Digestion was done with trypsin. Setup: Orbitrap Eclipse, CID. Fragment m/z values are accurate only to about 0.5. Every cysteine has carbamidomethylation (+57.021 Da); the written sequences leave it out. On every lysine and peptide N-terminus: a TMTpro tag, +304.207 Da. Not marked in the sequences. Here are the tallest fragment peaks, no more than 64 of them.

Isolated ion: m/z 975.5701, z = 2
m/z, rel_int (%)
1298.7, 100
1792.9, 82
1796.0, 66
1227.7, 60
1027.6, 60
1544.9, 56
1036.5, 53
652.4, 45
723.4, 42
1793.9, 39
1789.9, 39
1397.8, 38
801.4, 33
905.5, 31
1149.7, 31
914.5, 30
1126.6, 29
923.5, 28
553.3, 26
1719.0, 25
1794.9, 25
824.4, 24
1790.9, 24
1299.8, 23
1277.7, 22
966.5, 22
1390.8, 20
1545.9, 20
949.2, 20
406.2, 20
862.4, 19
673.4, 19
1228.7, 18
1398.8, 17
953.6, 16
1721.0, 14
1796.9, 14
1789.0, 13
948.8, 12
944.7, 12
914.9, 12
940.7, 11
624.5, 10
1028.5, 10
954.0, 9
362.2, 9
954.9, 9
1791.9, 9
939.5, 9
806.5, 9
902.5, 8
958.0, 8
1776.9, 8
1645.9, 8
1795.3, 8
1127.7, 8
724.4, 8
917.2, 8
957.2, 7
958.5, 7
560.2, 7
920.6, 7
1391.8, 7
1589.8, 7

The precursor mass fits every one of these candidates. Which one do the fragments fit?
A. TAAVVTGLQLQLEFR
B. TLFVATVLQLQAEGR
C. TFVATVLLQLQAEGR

C, TFVATVLLQLQAEGR. b and y ion matches: 3 for A, 12 for B and 22 for C.

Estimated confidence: 99%
Fragment matches:
mz,ion
406.2,b1+
553.3,b2+
560.2,y5+
624.5,a3+
652.4,b3+
673.4,y6+
723.4,b4+
724.4,b4+ M+1
801.4,y7+
806.5,b5-H2O+
824.4,b5+
905.5,b6-H2O+
914.5,y8+
923.5,b6+
966.5,p-H2O++
1027.6,y9+
1028.5,y9+ M+1
1036.5,b7+
1126.6,y10+
1127.7,y10+ M+1
1149.7,b8+
1227.7,y11+
1228.7,y11+ M+1
1277.7,b9+
1298.7,y12+
1299.8,y12+ M+1
1390.8,b10+
1391.8,b10+ M+1
1397.8,y13+
1398.8,y13+ M+1
1544.9,y14+
1545.9,y14+ M+1
1589.8,b12+
1719.0,b13+